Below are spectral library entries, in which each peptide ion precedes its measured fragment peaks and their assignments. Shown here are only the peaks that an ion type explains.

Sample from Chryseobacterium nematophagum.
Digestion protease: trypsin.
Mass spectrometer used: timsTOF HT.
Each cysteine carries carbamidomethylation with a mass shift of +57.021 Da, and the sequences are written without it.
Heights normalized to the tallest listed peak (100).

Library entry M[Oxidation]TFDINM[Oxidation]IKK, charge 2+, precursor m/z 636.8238
• 493.174 3% b4-H2O
• 511.189 5% b4
• 554.300 10% y9-H2O(2+)
• 585.374 4% y5-CH4SO
• 604.820 15% prec-CH4SO(2+)
• 627.818 8% prec-H2O(2+)
• 649.369 23% y5
• 698.458 9% y6-CH4SO
• 762.450 16% y6
• 813.482 7% y7-CH4SO
• 877.476 20% y7
• 960.553 15% y8-CH4SO
• 1024.549 41% y8
• 1125.594 4% y9
• 1272.630 100% prec
How sure: 0.99